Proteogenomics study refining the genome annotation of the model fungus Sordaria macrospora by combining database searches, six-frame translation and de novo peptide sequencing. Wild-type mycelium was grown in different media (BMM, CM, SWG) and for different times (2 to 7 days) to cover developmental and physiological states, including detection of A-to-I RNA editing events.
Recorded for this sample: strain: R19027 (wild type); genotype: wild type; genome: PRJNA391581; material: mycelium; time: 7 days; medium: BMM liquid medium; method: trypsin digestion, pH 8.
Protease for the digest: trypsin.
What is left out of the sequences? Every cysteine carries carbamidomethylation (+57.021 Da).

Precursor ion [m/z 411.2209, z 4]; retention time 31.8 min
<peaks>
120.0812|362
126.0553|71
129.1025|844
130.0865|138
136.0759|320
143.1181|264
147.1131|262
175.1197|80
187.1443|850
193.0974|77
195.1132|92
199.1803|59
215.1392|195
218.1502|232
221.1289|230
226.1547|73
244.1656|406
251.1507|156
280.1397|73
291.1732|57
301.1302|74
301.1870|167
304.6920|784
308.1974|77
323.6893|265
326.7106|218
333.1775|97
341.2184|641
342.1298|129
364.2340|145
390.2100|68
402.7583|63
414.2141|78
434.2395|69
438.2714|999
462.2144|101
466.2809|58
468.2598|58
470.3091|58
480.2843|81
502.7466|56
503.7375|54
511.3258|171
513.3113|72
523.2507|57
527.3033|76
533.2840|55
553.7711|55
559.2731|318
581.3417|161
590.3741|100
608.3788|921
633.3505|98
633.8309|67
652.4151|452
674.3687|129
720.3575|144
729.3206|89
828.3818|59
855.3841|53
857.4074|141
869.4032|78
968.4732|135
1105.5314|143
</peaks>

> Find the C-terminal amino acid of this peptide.
K = lysine.

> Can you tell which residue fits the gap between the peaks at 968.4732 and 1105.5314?
Delta = 137.0582; match: histidine (H) (residue mass 137.0589).

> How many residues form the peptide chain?
It has 14 residues.

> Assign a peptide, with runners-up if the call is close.
TFKGYEEIHVPPPK (prob. 99%)

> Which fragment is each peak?
| m/z | ion |
|---|---|
| 120.0812 | F immonium |
| 129.1025 | y_1-H2O |
| 130.0865 | y_1-NH3 |
| 136.0759 | Y immonium |
| 147.1131 | y_1 |
| 221.1289 | a_2 |
| 226.1547 | y_2-H2O |
| 244.1656 | y_2 |
| 341.2184 | y_3 |
| 434.2395 | b_4 |
| 438.2714 | y_4 |
| 855.3841 | b_7 |
| 968.4732 | b_8 |
| 1105.5314 | b_9 |
Likely co-fragmented peptide: LLHYFPEDAK (3+), giving y_2 218.1502, y_3 333.1775, b_3 364.2340, y_5 559.2731, b_5 674.3687, y_7 869.4032